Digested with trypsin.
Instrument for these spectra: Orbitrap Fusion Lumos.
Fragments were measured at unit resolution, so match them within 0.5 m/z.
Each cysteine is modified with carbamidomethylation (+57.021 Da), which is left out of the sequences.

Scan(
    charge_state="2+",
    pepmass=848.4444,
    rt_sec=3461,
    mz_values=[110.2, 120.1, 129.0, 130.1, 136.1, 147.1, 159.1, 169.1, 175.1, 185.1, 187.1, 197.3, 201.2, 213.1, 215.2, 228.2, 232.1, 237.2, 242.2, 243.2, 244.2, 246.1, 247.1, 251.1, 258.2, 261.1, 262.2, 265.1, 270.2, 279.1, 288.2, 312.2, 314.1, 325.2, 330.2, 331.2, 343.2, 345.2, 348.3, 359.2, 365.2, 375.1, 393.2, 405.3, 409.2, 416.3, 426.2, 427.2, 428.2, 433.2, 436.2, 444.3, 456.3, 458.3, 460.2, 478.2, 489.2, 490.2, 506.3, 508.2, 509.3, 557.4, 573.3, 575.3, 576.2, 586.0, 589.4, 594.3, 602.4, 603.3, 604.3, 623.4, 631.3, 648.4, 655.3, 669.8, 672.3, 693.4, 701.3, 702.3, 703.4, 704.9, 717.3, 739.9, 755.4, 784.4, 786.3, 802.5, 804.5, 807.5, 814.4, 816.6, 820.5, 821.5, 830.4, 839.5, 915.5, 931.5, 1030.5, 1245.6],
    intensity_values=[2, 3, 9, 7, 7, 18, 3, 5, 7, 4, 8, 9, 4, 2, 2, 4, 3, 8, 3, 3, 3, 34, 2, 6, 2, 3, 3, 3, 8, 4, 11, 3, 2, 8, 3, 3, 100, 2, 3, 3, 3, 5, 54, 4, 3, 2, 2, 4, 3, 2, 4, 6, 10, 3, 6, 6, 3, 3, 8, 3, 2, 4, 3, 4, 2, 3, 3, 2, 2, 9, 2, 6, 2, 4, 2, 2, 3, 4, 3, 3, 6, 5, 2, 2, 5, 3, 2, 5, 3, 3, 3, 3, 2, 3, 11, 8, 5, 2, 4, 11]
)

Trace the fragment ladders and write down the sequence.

The precursor at m/z 848.4444 with charge 2+ has a neutral mass of 1694.874 Da.

From the C-terminus, the y series, with water plus one proton (19.018) as its origin:
y1 147.1: +128.1 = K/Q
y2 246.1: +99.0 = V
y3 359.2: +113.1 = L/I
y4 460.2: +101.0 = T
y5 575.3: +115.1 = D
y6 703.4: +128.1 = K/Q
y7 802.5: +99.1 = V
y8 915.5: +113.0 = L/I
y9 1030.5: +115.0 = D
y ion 1245.6: +215.1 = perhaps K/Q + S, or N + T (order unknown)
Difference between MH+ and the last y ion: 450.3 = a gap of unknown composition

Reading from the N-terminal end, the b series starts at a proton (1.007):
b ion 187.1: +186.1 = perhaps W, or A + D, or E + G, or S + V (order unknown)
b ion 288.2: +101.1 = T
b ion 508.2: +220.0 = perhaps G + Y (order unknown)

Joining the ladders at b 288.2 and y 1245.6: 163.1 = Y
Joining the ladders at b 508.2 and y 1245.6: 56.9 = G
Joining the ladders at b 508.2 and y 1030.5: 158.2 = perhaps A + S, or G + T (order unknown)

The steps fix [186.1 Da]TYG[158.2 Da]DLV(K/Q)DTLV(K/Q), where a mass stands for residues that they leave open. L is written for L/I.

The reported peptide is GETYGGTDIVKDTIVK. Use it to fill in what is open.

Gap 186.1 -> GE (186.064)
Gap 158.2 -> GT (158.069)
Its calculated mass is 1694.873 Da, and the precursor gives 1694.874.

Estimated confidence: 0.99
Matched peaks:
246.1 → y2+
147.1 → y1+
288.2 → b3+
1245.6 → y12+
129.0 → y1-H2O+
187.1 → b2+
136.1 → Imm-Y
703.4 → y6+
460.2 → y4+
802.5 → y7+
915.5 → y8+
575.3 → y5+
1030.5 → y9+
784.4 → y7-H2O+
490.2 → b5-H2O+
359.2 → y3+
159.1 → a2+
508.2 → b5+
576.2 → y5+ isotope